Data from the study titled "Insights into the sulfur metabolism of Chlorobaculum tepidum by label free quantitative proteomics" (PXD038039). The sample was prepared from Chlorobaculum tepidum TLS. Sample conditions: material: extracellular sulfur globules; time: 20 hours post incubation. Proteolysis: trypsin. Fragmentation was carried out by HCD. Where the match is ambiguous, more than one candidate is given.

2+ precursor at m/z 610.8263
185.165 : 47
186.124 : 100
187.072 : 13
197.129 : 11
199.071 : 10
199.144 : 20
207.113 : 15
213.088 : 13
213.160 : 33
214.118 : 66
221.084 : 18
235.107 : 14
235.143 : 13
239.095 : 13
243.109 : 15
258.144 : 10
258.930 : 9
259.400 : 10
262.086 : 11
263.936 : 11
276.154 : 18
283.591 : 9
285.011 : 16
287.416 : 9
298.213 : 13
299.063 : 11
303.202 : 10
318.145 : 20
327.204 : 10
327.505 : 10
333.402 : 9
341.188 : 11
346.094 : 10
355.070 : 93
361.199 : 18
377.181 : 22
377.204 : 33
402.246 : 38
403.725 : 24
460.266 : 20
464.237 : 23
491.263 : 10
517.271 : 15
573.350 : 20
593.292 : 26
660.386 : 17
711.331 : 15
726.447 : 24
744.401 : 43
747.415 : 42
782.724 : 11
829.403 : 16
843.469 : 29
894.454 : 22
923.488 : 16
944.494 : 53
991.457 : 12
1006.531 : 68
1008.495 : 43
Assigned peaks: {"361.199": "y2 +WR", "460.266": "y3 +V", "573.350": "y4 +L", "660.386": "y5 +S", "747.415": "y6 +S", "894.454": "y7 +M(ox)", "1008.495": "y8 +N", "213.160": "b2 +IV", "327.204": "b3 +N", "944.494": "y8-CH4SO", "991.457": "y8-NH3", "185.165": "a2"}
What it could be: {"IVNM(ox)SSLVWR": "99%"}
Molecular formula: C54H89N15O15S; Monoisotopic mass: 1219.6383 Da; Precursor mass error: -0.2 ppm; Share of listed intensity explained: 25%; Cleavages seen: 7 of 9; Source protein: 7-alpha-hydroxysteroid dehydrogenase (hdhA, Q8KDX4); Position in protein: 138-147; Neutral mass: 1219.638 Da; Order not fixed by the main ion series: I1-V2, W9-R10
Probable second peptide in the scan: NVYVNLDGVAR [z=2] - b2 214.118, b3 377.181, y4 402.246, y5 517.271, y7 744.401, y8 843.469, y9 1006.531